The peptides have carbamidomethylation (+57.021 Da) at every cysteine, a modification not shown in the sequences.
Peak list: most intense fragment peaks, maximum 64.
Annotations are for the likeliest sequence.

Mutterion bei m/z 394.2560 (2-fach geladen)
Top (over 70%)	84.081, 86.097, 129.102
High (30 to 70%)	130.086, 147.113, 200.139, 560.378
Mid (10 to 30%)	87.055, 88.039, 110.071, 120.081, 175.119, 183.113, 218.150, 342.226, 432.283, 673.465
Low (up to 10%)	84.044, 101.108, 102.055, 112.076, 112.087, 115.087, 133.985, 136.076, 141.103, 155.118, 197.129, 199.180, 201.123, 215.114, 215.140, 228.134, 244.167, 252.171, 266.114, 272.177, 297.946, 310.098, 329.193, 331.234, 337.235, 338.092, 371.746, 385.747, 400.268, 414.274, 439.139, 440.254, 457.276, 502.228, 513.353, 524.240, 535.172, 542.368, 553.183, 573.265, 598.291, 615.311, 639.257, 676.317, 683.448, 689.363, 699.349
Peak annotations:
147.113 → y1
218.150 → y2
331.234 → y3
432.283 → y4
560.378 → y5
673.465 → y6
337.235 → y6(2+)
228.134 → b2
457.276 → b4
129.102 → y1-H2O
130.086 → y1-NH3
201.123 → y2-NH3
414.274 → y4-H2O
542.368 → y5-H2O
272.177 → y5-NH3(2+)
440.254 → b4-NH3
87.055 → a1
200.139 → a2
385.747 → parent-NH3(2+)
197.129 → internal TL-H2O
215.140 → internal TL
84.081 → K-NH3 immonium
86.097 → L/I immonium
101.108 → K immonium
Candidates, best first:
1) NLKTLAK	99%
Elemental formula: C35H66N10O10
Calculated mass: 786.4963 Da
Error: +1.4 ppm
Share of listed intensity explained: 66%
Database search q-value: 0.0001
Source protein: Vitellogenin (VG, Q27309)
Position in protein: 674-680
Protein's organism: Bombyx mori
Measured neutral mass: 786.497 Da
Order not shown by the fragments: none

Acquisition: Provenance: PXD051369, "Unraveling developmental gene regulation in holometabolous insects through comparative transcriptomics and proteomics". The sample material stems from Bombyx mori. Recorded for this sample: material: whole animal; time: egg, freshly laid (white); stage: egg. The digest was prepared with trypsin. Precursors were fragmented using HCD; instrument: Orbitrap Exploris 480.